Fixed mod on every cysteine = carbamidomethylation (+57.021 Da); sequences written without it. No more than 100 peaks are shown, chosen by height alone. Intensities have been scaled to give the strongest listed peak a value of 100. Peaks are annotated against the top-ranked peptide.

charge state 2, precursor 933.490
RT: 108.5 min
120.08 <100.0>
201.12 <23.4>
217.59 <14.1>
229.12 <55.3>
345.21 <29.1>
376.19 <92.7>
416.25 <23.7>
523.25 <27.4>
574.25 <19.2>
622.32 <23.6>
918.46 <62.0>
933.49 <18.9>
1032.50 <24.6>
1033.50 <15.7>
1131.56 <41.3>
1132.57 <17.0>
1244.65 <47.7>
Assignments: y3 +PTK (345.21) | y4 +A (416.25) | y8 (918.46) | y9 +N (1032.50) | y10 +V (1131.56) | y11 +L (1244.65) | b2 +DL (229.12) | b3 +F (376.19) | b4 +F (523.25) | b5 +V (622.32) | a2 (201.12) | parent++ (933.49) | internal PEFEA (574.25) | immonium F (120.08) | y9 M+1 (1033.50) | y10 M+1 (1132.57)
Ranked matches:
#1 DLFFVLVNPEFEAPTK (99%)
Modified residues: none
Formula: C90H132N18O25
Monoisotopic mass: 1864.9611 Da
Bond coverage: 9 of 15
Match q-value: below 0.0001
Observed mass: 1864.965 Da

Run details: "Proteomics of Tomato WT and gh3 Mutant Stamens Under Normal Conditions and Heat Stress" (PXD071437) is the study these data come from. The sample was taken from Solanum lycopersicum. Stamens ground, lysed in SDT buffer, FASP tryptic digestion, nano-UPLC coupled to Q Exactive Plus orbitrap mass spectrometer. Experimental condition: strain: Micro-Tom; material: stamens from 10 mm floral buds. The enzyme used for digestion was trypsin.